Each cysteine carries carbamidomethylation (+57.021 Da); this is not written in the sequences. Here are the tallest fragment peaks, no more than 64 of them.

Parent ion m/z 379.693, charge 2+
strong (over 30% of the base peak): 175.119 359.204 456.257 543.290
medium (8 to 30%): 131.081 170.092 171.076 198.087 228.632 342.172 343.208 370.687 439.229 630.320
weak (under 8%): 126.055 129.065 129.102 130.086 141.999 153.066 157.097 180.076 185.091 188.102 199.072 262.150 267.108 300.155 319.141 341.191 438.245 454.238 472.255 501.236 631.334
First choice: QSSPPSR
P(correct): 70%
Close rivals: QSPSPSR 5%
The order of two neighbouring residues is in doubt.
Precursor neutral mass: 757.371 Da
Peak assignments, assuming the first:
* 359.204 = y3
* 456.257 = y4
* 543.290 = y5
* 175.119 = y1
* 630.320 = y6
* 198.087 = b2-H2O
* 228.632 = y4 2+
* 439.229 = y4-NH3
* 370.687 = precursor-H2O 2+
* 262.150 = y2
* 157.097 = internal SP-CO
* 438.245 = y4-H2O
* 341.191 = y3-H2O
* 199.072 = b2-NH3
* 188.102 = a2
* 185.091 = internal SP

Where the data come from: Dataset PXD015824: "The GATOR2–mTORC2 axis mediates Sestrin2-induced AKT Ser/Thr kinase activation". Source organism: Homo sapiens. The study asks how Sestrin2 activates AKT in liver cells and whether it acts through GATOR2 and mTORC2. HepG2 cells were transduced with adenovirus expressing GFP (control) or Flag-Sestrin2, and Flag immunoprecipitates were analysed by LC-MS/MS to identify Sestrin2 interaction partners. Recorded for this sample: strain: HepG2; material: cell lysate; extract: anti-Flag pull-down; time: 24 h after adenovirus. Proteolytic enzyme: trypsin. These are HCD spectra acquired on Orbitrap Fusion.